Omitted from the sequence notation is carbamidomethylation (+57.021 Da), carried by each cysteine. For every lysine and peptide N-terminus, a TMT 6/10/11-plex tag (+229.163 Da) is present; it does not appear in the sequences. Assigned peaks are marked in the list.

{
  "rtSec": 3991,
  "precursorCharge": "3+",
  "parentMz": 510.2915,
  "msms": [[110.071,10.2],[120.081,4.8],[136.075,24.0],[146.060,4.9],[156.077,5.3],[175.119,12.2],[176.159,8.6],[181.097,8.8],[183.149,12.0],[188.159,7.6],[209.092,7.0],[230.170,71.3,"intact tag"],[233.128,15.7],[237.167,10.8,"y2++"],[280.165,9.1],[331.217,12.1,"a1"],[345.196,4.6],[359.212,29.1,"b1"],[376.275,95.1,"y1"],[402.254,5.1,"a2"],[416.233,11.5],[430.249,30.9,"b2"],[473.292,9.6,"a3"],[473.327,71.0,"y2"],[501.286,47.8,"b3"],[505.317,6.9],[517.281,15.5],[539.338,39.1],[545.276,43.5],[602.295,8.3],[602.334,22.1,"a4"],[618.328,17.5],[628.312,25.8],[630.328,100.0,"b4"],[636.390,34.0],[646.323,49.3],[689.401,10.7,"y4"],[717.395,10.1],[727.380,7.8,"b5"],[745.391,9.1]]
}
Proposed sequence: EAAEPLSEPK - 99%
Modifications: only the fixed ones | Precursor error: -1.5 ppm | Backbone bonds with an ion: 8 of 9 | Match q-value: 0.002 | Measured neutral mass: 1527.853 Da | Residues the ladder does not order: S7-E8

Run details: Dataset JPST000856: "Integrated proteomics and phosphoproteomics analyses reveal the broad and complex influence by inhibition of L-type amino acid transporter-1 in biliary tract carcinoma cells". The material is from Homo sapiens. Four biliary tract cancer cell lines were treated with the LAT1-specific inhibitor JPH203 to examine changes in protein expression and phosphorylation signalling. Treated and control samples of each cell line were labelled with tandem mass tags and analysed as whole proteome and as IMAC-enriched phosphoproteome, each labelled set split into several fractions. Recorded for this sample: strain: KKU-100; material: biliary tract cancer cells; extract: whole proteome. The digest was prepared with trypsin. Measurements were performed with Q Exactive as the instrument.